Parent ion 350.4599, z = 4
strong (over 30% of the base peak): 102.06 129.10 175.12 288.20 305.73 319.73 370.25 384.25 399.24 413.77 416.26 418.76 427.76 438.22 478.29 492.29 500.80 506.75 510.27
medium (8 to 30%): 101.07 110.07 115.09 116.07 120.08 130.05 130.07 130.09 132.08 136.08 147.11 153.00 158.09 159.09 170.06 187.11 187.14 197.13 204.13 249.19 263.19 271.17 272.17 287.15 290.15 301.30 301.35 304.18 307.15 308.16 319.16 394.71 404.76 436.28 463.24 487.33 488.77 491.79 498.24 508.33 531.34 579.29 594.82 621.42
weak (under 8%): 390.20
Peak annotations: 175.12: y1 +R, 288.20: y2 +L, 416.26: y3 +Q, 263.19: b4(2+), 319.73: b5(2+) +L, 384.25: b6(2+) +E, 427.76: b7(2+) +S, 492.29: b8(2+) +E, 158.09: y1-NH3, 271.17: y2-NH3, 399.24: y3-NH3, 308.16: y5-NH3(2+), 508.33: b4-NH3, 621.42: b5-NH3, 418.76: b7-H2O(2+), 101.07: imm. Q, 102.06: imm. E
Best hit: VRRLLESEQLR (confidence 99%)
PTMs: none
Molecular formula: C59H107N21O18
Precursor mass error: +0.1 ppm
Protein: MAP kinase-activating death domain protein (Madd, Q80U28)
Residues: 965-975
Protein's organism: Mus musculus
Measured neutral mass: 1397.810 Da

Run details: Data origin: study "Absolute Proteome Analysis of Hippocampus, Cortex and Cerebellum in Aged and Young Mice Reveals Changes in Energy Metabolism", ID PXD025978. The sample was obtained from Mus musculus. Experimental condition: strain: C57BL/10J; extract: SDS lysate, MED FASP LysC and trypsin digest. Enzyme used for proteolysis: trypsin. The instrument was Q Exactive HF, and the fragmentation method was HCD.